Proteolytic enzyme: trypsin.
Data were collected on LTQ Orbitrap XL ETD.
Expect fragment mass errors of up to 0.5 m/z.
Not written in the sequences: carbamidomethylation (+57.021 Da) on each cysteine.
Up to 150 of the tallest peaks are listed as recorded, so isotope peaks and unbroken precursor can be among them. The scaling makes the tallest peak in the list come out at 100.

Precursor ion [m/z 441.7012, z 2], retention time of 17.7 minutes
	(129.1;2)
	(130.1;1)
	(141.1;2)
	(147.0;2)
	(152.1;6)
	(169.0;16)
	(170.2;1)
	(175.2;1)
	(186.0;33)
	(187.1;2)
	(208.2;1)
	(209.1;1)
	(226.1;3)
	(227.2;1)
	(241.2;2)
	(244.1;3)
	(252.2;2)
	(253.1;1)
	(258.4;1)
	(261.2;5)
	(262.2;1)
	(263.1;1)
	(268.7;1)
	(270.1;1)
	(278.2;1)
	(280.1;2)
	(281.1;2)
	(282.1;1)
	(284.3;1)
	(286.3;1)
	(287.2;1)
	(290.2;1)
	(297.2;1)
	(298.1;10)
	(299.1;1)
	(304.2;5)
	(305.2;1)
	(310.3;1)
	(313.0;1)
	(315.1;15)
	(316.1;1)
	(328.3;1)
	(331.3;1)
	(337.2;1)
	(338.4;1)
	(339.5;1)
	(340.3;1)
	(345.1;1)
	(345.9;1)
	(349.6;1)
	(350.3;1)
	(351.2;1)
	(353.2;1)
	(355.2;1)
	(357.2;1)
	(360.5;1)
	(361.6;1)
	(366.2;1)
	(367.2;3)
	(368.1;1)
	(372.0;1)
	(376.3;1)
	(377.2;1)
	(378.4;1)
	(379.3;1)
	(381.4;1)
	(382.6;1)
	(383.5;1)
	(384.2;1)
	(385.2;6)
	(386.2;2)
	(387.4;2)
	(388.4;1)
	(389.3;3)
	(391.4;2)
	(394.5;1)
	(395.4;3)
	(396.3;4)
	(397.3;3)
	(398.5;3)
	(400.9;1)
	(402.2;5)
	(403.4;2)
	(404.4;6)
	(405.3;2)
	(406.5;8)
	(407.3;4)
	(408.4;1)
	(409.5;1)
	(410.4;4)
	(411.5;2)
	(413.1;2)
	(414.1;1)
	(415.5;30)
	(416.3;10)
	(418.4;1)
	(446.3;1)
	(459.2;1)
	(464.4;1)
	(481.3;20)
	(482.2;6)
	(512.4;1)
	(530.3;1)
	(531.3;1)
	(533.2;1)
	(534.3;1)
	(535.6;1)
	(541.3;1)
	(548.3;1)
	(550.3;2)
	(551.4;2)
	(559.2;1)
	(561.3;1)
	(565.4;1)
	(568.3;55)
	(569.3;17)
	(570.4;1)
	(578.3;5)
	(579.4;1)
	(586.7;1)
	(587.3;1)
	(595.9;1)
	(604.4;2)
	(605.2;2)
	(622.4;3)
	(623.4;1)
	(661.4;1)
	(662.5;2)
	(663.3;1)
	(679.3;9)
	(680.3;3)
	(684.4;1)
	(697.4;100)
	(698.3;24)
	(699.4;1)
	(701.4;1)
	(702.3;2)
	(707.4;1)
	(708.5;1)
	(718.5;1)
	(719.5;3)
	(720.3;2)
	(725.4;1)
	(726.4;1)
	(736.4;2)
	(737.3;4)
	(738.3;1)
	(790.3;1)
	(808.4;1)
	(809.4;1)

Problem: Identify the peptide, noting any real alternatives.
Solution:
- GQESGYNK: almost certain, 99%

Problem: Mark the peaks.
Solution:
- 169.0: b2-NH3
- 186.0: b2
- 244.1: y2-NH3
- 261.2: y2
- 298.1: b3-NH3
- 315.1: b3
- 385.2: b4-NH3
- 386.2: b4-NH3 isotope
- 402.2: b4
- 481.3: y4
- 482.2: y4 isotope
- 550.3: y5-H2O
- 551.4: y5-NH3
- 568.3: y5
- 569.3: y5 isotope
- 605.2: b6-NH3
- 622.4: b6
- 623.4: b6 isotope
- 679.3: y6-H2O
- 697.4: y6
- 698.3: y6 isotope
- 736.4: b7

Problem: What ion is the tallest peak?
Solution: Identity of m/z 697.4: y6 - the last 6 residues (ESGYNK), charge 1+.